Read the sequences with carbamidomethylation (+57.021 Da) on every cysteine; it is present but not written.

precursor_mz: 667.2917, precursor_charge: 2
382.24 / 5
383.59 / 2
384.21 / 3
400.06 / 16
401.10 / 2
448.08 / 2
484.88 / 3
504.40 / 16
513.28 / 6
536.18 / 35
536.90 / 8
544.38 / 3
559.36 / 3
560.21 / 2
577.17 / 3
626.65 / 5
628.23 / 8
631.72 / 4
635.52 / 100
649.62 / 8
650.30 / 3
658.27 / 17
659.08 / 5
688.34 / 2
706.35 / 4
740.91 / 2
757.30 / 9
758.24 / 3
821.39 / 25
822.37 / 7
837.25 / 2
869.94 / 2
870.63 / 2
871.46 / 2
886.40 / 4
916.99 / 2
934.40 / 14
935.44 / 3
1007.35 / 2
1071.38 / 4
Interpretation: M[+31.9898]VHIDEEM[+15.9949]GPK (probable)
Modifications: dioxidation on M1 and oxidation on M8 | Elemental formula: C54H88N14O21S2 | Theoretical neutral mass: 1332.5690 Da | Mass error: -0.1 ppm | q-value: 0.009 | Taxon: Homo sapiens
Labelled peaks: 382.24 b3-H2O | 400.06 b3 | 401.10 b3 iso1 | 513.28 b4 | 536.18 y9++ | 559.36 y5-H2O | 577.17 y5 | 628.23 b5 | 658.27 p-H2O++ | 688.34 y6-H2O | 706.35 y6 | 757.30 b6 | 758.24 b6 iso1 | 821.39 y7 | 822.37 y7 iso1 | 886.40 b7 | 934.40 y8 | 935.44 y8 iso1 | 1071.38 y9

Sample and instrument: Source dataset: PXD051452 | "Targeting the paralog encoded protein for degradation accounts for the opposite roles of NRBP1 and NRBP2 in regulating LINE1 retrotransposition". organism=Homo sapiens. The sample: strain: MCF-7; material: cells; extract: immunoprecipitate, in-gel trypsin digest. Digestion of the proteins employed trypsin. Low-resolution MS/MS; allow 0.5 m/z on fragment masses.